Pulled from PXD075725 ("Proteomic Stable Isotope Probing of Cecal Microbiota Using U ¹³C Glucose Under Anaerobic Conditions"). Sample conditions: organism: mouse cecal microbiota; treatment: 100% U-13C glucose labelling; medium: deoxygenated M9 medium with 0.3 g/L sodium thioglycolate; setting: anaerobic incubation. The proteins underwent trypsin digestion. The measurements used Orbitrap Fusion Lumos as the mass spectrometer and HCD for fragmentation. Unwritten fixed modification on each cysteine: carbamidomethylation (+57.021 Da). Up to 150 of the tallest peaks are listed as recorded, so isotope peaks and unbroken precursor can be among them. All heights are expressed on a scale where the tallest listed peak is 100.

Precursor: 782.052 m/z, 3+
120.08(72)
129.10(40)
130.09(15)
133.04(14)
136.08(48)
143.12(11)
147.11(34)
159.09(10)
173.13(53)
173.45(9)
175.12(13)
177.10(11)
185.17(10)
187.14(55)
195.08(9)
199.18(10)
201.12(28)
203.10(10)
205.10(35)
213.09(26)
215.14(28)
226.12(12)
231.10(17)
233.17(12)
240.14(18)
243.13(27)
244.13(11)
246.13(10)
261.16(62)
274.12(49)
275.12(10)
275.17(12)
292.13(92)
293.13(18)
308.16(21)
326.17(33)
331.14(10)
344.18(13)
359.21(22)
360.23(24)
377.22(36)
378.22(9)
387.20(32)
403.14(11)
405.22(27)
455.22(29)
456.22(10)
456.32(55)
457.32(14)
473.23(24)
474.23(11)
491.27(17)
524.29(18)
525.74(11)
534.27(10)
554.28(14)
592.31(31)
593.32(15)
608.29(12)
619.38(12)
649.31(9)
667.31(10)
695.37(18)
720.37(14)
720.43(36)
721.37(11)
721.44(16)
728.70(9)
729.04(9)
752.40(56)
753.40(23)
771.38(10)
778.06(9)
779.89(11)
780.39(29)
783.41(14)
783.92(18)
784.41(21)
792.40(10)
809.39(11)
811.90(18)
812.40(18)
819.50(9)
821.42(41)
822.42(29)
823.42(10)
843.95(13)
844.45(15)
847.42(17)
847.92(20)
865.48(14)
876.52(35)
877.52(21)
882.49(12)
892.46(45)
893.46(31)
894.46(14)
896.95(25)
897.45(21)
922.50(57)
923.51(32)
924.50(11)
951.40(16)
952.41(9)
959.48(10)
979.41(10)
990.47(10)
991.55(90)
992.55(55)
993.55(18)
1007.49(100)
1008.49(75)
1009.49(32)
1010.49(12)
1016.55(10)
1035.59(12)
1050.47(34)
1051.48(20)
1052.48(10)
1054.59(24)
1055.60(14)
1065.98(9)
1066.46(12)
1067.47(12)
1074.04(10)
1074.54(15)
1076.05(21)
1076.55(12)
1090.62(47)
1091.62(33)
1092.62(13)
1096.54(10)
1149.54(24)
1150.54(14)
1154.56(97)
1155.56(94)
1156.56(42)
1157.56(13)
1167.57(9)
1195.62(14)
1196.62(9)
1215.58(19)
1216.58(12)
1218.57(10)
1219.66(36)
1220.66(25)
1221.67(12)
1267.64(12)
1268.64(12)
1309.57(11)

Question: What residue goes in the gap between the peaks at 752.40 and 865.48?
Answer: The peaks are 113.08 apart, matching leucine or isoleucine (L/I) with residue mass 113.08.

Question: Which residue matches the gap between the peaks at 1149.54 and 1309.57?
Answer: That is a gap of 160.03, so it matches cysteine (C) with carbamidomethylation (residue mass 160.03).

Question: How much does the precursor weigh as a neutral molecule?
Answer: From (m/z − 1.00728) × 3 we get 2343.134 Da.

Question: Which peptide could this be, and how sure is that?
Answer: LRENCDYVVCIGIGGSYLGAK [99%]

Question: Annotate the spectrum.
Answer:
y1-H2O: 129.10
y1-NH3: 130.09
Imm-C(cam): 133.04
Imm-Y: 136.08
y1: 147.11
y2-NH3: 201.12
y3: 275.17
b8++: 525.74
y18+++: 649.31
y7: 695.37
y8: 752.40
y8 isotope: 753.40
y9: 865.48
y10: 922.50
y10 isotope: 923.51
y10 2nd isotope: 924.50
b7: 951.40
b7 isotope: 952.41
y11: 1035.59
b8: 1050.47
b8 isotope: 1051.48
b8 2nd isotope: 1052.48
b9: 1149.54
b9 isotope: 1150.54
y12: 1195.62
y12 isotope: 1196.62
b10: 1309.57
Likely co-fragmented peptide: ETIEVDGVTYPLVK, charge 2, m/z 781.92; its peaks: b2 231.10, b3 344.18, y4 456.32, b4 473.23, y5 619.38, y6 720.43, y7 819.50, y8 876.52, y9 991.55, y10 1090.62, y11 1219.66